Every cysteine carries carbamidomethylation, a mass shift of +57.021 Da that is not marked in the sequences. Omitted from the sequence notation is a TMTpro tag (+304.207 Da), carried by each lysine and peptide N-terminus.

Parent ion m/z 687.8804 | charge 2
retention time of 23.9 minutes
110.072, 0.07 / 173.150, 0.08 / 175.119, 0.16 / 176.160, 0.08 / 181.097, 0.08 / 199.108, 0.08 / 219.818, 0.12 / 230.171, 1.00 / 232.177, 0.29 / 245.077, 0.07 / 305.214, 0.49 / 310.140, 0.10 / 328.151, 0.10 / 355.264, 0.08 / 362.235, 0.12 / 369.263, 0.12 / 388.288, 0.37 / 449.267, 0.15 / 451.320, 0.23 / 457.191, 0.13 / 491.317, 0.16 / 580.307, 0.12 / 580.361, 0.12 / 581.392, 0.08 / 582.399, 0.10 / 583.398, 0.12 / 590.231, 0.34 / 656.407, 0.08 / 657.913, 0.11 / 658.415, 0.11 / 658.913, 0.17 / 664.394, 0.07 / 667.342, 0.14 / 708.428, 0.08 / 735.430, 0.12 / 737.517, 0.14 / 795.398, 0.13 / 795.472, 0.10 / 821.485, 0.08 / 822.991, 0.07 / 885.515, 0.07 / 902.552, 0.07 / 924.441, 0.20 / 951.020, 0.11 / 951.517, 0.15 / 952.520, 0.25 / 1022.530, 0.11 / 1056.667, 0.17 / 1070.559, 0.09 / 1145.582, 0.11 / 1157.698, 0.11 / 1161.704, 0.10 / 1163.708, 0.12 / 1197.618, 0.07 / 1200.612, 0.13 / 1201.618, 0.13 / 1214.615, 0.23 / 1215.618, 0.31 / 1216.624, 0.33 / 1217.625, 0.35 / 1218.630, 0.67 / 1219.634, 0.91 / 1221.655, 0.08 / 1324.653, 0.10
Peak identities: [(305.214, "intact tag"), (362.235, "b1"), (449.267, "b2"), (451.320, "y1"), (580.307, "b3"), (580.361, "y2"), (667.342, "b4"), (795.398, "b5"), (924.441, "b6")]
Sequence: GSMSQEK (fairly confident)
Modified residues: only the fixed ones
Formula: C45[13C]14H101N11[15N]4O19S
Precursor error: -0.5 ppm
Bond coverage: 6 of 6
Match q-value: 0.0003
Residues whose order the peaks leave open: none

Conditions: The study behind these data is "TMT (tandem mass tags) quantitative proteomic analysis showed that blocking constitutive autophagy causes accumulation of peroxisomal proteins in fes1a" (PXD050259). The sample under study is from Arabidopsis thaliana. The proteins had been digested by trypsin. Fragment spectra were generated by HCD and measured on Q Exactive HF.